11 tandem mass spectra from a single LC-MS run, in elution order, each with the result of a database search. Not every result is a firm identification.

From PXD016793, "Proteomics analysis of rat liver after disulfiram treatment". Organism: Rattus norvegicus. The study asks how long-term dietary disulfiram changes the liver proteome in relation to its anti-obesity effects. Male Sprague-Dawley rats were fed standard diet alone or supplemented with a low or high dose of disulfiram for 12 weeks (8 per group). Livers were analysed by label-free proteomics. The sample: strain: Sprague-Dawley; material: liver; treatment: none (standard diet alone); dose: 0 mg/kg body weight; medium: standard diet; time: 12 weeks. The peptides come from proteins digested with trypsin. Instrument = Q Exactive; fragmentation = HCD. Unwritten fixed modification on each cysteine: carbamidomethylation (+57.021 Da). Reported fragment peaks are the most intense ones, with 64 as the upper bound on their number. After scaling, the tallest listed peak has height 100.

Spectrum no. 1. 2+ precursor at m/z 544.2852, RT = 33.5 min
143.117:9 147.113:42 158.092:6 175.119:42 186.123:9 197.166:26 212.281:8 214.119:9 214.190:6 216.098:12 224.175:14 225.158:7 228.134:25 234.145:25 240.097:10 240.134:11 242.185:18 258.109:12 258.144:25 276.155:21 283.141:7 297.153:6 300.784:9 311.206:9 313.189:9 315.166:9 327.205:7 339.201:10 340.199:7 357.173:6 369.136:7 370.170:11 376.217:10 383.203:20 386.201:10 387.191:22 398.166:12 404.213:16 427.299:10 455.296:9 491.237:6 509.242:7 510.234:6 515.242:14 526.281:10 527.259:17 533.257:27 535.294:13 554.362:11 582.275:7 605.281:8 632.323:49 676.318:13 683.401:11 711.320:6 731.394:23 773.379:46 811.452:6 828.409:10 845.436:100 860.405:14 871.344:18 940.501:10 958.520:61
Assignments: -
Shortlist: no confident match
Part of the spectrum fits: KLNVVEQEK (2+, m/z 543.81): y(1)+ 147.113, b(2)+ 242.185, y(2)+ 276.155, y(3)+ 404.213, b(4)+ 455.296, y(4)+ 533.257, b(5)+ 554.362, y(5)+ 632.323, y(6)+ 731.394, y(7)+ 845.436, y(8)+ 958.520

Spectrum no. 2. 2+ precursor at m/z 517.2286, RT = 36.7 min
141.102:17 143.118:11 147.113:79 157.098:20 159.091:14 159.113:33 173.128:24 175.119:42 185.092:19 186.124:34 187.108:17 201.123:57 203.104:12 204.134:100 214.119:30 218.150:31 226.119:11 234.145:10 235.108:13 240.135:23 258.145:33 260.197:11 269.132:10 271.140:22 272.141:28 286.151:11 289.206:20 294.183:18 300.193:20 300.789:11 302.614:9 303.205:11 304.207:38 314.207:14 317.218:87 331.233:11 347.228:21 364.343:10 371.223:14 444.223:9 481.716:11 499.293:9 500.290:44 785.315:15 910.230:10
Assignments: -
Shortlist: no reliable match

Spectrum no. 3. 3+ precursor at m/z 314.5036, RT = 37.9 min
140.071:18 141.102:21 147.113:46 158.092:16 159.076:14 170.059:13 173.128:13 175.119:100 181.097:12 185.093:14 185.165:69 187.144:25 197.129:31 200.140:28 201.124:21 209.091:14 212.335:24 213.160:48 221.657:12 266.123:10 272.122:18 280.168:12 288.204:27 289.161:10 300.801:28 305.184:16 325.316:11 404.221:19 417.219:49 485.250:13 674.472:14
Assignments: -
Shortlist: not identified

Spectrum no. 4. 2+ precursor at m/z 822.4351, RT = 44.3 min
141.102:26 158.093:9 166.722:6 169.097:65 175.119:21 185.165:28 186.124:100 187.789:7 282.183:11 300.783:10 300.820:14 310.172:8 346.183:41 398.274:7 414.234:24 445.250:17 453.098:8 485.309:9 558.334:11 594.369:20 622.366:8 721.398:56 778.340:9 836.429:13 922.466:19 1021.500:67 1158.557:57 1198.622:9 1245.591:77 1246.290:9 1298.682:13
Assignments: -
Shortlist: unidentified

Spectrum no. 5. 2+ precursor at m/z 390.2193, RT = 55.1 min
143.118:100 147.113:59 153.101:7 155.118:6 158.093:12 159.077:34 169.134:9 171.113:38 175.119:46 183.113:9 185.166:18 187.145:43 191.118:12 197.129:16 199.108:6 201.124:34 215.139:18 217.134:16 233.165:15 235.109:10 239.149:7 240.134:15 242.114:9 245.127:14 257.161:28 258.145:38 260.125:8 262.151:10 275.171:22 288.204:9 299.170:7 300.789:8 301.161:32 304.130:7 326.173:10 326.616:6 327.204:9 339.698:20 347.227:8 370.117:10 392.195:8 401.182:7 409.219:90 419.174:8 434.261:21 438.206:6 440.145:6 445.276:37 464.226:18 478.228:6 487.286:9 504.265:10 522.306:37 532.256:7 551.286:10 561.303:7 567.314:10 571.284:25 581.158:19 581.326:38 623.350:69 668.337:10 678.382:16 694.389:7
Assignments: {"y(1)+": 147.113, "a(2)+": 171.113, "b(2)+": 199.108, "y(6)++": 339.698, "y(3)+": 347.227, "y(4)+": 434.261, "y(5)+": 581.326, "y(6)+": 678.382}
Shortlist:
1. TPFSSIK (80%)

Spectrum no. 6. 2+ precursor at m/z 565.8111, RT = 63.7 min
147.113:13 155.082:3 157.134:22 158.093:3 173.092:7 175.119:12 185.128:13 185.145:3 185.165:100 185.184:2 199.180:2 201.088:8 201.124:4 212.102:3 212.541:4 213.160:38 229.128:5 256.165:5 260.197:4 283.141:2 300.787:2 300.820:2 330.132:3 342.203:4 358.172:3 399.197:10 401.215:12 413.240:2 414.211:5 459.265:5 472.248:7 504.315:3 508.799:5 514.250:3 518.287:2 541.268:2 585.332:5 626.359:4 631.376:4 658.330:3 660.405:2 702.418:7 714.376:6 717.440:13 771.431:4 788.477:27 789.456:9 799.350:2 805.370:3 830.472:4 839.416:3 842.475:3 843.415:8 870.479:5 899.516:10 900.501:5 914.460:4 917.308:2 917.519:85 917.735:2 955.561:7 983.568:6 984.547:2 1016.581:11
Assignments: {"y(1)-NH3+": 158.093, "y(1)+": 175.119, "b(4)-H2O+": 283.141, "y(4)+": 518.287, "y(5)+": 631.376, "y(6)+": 702.418, "b(8)+": 714.376, "y(7)+": 830.472, "y(9)-H2O+": 984.547}
Shortlist:
1. AGATQALTLER (80%)
Likely interfering peptide: LVEAGRPFIK (2+, m/z 565.34): y(1)+ 147.113, b(2)+ 213.160, y(2)+ 260.197, b(3)+ 342.203, b(4)+ 413.240, y(4)+ 504.315, b(6)+ 626.359, y(6)+ 717.440, y(7)+ 788.477, b(8)+ 870.479, y(8)+ 917.519, b(9)+ 983.568, y(9)+ 1016.581

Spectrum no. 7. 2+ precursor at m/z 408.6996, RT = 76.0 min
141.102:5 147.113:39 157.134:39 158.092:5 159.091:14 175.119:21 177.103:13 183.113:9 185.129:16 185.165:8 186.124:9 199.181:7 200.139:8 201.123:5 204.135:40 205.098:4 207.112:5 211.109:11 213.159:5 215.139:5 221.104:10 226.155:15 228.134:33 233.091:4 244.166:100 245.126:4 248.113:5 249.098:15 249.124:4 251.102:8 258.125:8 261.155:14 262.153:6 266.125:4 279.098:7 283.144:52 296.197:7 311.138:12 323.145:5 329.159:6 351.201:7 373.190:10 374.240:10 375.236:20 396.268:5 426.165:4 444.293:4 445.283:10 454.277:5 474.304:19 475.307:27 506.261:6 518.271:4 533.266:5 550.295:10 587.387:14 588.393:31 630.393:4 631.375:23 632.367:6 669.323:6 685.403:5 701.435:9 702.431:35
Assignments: -
Shortlist: unknown

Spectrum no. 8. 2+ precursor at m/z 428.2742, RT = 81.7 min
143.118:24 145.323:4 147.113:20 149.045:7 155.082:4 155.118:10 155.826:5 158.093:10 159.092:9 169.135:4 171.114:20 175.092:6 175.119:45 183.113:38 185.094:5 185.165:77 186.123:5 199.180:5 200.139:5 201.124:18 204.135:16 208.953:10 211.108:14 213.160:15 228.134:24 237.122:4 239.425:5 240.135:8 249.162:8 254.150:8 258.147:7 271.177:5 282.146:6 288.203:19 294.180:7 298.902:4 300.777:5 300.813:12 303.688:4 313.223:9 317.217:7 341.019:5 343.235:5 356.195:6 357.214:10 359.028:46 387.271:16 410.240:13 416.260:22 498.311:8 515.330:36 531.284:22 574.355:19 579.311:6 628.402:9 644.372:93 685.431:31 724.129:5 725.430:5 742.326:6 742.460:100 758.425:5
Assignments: {"a(2)+": 143.118, "y(1)-NH3+": 158.093, "b(2)+": 171.114, "y(1)+": 175.119, "a(3)+": 200.139, "b(3)+": 228.134, "y(2)-NH3+": 271.177, "y(2)+": 288.203, "int(GGLQ)": 356.195, "y(3)+": 387.271, "y(4)+": 515.330, "y(6)+": 685.431, "y(7)-NH3+": 725.430, "y(7)+": 742.460}
Shortlist:
1. LGGLQVLR (95%)
PTMs: none
Elemental formula: C38H70N12O10
Calculated mass: 854.5338 Da
Bond coverage: 7 of 7

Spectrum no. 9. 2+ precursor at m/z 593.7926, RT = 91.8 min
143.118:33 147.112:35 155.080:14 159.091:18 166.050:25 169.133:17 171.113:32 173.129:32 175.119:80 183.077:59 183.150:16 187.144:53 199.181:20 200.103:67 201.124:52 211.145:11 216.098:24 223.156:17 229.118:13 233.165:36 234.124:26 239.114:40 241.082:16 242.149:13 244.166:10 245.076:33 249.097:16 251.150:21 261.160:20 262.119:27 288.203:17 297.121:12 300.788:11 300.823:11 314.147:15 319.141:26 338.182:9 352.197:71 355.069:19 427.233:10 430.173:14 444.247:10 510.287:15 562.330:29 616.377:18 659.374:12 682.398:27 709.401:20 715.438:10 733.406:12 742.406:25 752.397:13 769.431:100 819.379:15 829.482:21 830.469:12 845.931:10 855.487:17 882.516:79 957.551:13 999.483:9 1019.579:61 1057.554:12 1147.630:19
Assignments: -
Shortlist: unidentified

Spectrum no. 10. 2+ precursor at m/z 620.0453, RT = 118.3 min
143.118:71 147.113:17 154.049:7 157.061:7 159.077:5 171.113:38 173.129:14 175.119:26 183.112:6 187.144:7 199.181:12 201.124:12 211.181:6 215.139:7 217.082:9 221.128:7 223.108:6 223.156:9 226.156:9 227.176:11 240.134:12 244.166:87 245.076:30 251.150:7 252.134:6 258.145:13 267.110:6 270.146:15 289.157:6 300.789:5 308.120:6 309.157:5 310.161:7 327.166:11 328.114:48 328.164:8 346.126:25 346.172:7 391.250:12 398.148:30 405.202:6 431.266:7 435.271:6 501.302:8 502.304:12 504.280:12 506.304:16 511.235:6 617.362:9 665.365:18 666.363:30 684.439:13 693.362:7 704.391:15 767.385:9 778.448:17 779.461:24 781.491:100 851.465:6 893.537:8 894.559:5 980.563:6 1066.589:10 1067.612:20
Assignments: -
Shortlist: no reliable match

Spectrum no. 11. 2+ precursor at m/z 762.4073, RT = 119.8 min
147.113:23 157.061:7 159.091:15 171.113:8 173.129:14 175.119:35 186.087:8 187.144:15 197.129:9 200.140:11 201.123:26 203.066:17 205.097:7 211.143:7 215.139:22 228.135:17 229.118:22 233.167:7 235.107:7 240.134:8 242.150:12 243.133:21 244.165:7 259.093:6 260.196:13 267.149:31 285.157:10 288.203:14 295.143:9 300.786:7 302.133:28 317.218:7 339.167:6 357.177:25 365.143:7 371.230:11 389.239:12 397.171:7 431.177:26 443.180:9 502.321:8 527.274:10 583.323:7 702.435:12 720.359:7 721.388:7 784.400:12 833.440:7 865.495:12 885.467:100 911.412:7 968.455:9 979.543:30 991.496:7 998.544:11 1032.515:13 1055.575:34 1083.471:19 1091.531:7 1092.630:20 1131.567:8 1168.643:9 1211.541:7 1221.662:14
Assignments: -
Shortlist: no reliable match